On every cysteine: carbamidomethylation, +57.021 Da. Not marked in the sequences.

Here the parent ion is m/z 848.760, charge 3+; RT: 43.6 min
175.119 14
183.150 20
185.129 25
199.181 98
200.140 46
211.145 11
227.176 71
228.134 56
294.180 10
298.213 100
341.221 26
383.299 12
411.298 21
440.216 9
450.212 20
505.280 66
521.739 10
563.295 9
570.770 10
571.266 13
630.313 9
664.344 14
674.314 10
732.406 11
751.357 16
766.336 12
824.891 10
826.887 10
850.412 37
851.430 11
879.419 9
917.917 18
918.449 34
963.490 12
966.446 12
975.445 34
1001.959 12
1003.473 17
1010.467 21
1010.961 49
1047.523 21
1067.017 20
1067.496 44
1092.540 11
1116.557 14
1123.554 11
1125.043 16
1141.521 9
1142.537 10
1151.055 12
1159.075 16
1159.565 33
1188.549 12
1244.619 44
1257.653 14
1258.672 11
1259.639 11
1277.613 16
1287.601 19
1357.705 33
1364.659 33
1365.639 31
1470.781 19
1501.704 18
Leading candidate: VPSSEEHIFNFPIEWNIPNFK
Conf.: 0.90
PTMs: none | Chemical formula: C121H170N28O33 | Calculated monoisotopic mass: 2543.2485 Da | Share of listed intensity explained: 13% | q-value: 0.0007 | Observed mass: 2543.258 Da | Order taken from the database: V1-H7, F9-N10, P12-I13, E14-W15, N16-I17, P18-N19, F20-K21
Interpreted peaks: 294.18 (y2) | 505.28 (y4) | 732.41 (y6) | 1047.52 (y8) | 1257.65 (y10) | 766.34 (b7) | 879.42 (b8) | 440.22 (b8^2) | 570.77 (b10^2) | 1287.60 (b11) | 851.43 (a8)
Probably co-isolated: LIALLANGEFHSGEQLGETLGMSR, 3+, precursor 848.44. Ions: 175.12 (y1) | 227.18 (b2) | 298.21 (b3) | 411.30 (b4) | 450.21 (y4) | 563.30 (y5) | 664.34 (y6) | 850.41 (y8) | 963.49 (y9) | 1277.61 (y12) | 1501.70 (y14)

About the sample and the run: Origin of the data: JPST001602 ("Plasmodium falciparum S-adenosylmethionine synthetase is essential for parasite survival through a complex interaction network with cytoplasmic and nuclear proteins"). The sample: organism: Plasmodium falciparum; strain: NF54; extract: streptavidin pull-down of biotinylated proteins; method: nanoLC-MS/MS Orbitrap Exploris 480 DDA positive mode. Proteins were proteolysed with trypsin. Ion dissociation was performed by HCD.